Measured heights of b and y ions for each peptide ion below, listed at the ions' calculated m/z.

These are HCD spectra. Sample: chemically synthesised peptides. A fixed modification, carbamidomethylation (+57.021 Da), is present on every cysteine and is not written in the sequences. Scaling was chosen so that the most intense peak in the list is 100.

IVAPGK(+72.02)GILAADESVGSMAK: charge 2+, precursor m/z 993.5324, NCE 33
147.113	15	y1
213.160	51	b2
218.150	15	y2
284.197	14	b3
349.190	10	y3
436.222	8	y4
493.244	43	y5
533.248	3	y11(2+)
592.312	13	y6
638.387	30	b6
679.344	20	y7
695.409	4	b7
808.387	24	y8
808.493	6	b8
851.938	83	y17(2+)
887.456	24	y18(2+)
921.577	3	b9
923.414	27	y9
994.451	59	y10
1065.488	88	y11
1178.572	100	y12
1291.656	17	y13
1348.678	72	y14
1548.794	7	y15
1605.815	17	y16
1702.868	29	y17
1773.905	4	y18

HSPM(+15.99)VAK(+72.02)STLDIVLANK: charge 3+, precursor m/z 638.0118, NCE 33
147.113	59	y1
225.098	27	b2
235.097	11	b4(2+)
261.156	42	y2
332.193	48	y3
420.208	25	b7(2+)
445.277	58	y4
469.186	43	b4
514.247	6	b9(2+)
544.345	44	y5
568.255	45	b5
628.303	7	b11(2+)
637.372	18	y11(2+)
639.292	93	b6
657.429	35	y6
734.379	5	b13(2+)
772.456	100	y7
839.408	56	b7
926.440	10	b8
986.588	28	y9
1027.488	13	b9
1073.620	47	y10
1255.599	24	b11
1273.736	15	y11

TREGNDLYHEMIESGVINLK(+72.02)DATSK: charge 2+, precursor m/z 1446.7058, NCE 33
335.193	21	y3
406.230	61	y4
521.257	35	y5
673.290	100	b6
721.373	47	y6
786.374	28	b7
948.500	47	y8
1086.523	28	b19(2+)
1215.539	30	b10

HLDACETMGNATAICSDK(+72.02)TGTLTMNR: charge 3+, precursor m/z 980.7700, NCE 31
175.119	76	y1
251.150	19	b2
289.162	38	y2
366.177	10	b3
368.195	3	y6(2+)
420.202	60	y3
437.214	11	b4
521.250	64	y4
634.334	20	y5
726.288	25	b6
735.382	21	y6
792.403	100	y7
820.393	5	y14(2+)
893.451	62	y8
1015.397	60	b9
1093.567	22	y9
1208.594	26	y10
1210.530	5	b22(2+)
1295.626	47	y11
1402.122	5	y25(2+)
1639.778	2	y14
1982.927	1	y18

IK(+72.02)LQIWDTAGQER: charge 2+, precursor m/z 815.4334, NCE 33
175.119	15	y1
304.162	4	y2
314.207	97	b2
427.292	32	b3
432.220	2	y3
489.242	13	y4
555.350	19	b4
560.279	9	y5
661.326	46	y6
668.434	4	b5
776.353	34	y7
962.433	100	y8
1075.517	59	y9
1203.575	47	y10
1316.659	87	y11
1516.775	3	y12